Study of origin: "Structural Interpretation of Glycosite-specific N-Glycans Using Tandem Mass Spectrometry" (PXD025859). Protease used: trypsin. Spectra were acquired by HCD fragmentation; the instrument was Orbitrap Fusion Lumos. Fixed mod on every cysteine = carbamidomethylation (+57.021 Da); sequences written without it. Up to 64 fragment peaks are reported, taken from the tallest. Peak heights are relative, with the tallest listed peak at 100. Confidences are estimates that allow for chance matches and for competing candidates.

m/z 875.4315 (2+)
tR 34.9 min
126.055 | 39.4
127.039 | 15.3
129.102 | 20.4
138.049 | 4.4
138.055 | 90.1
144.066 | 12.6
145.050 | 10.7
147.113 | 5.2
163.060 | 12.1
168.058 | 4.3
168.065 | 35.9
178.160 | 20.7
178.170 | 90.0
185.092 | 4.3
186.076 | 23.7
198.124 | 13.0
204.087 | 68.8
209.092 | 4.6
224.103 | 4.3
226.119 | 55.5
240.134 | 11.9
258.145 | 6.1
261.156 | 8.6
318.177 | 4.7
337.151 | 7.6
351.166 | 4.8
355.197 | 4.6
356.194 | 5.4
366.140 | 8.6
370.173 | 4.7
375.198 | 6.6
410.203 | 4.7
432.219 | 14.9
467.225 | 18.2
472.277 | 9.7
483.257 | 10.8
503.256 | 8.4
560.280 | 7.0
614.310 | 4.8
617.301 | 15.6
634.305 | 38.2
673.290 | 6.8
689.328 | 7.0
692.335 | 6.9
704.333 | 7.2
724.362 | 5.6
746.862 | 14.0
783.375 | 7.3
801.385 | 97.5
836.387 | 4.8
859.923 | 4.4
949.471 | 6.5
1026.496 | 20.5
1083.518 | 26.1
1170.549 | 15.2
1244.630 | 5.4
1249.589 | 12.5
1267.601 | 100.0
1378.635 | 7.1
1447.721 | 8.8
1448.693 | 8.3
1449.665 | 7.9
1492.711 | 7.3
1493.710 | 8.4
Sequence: KEPQPSGPQPSGGAGGGGGK
Estimated confidence: near certain, 99%
Elemental formula: C72H116N24O27
Cleavages seen: 16 of 19
Observed mass: 1748.848 Da
Residues whose order the peaks leave open: K1-E2, P8-Q9
Fragment ions:
y1-H2O+	129.102
y1+	147.113
int(PS)	185.092
int(PQ-CO)	198.124
int(PQ)	226.119
b2-H2O+	240.134
b2+	258.145
y3+	261.156
y4+	318.177
b3+	355.197
int(QPSG)	370.173
y5+	375.198
int(PQPS)	410.203
y6+	432.219
int(PQPSG)	467.225
b4+	483.257
y7+	503.256
y8+	560.280
y9+	617.301
y16++	634.305
y17-H2O++	689.328
y10+	704.333
b7+	724.362
y18++	746.862
y11-H2O+	783.375
y11+	801.385
b9+	949.471
y13+	1026.496
y14+	1083.518
y15+	1170.549
y16-H2O+	1249.589
y16+	1267.601
y17-NH3+	1378.635
y18+	1492.711
y18+ M+1	1493.710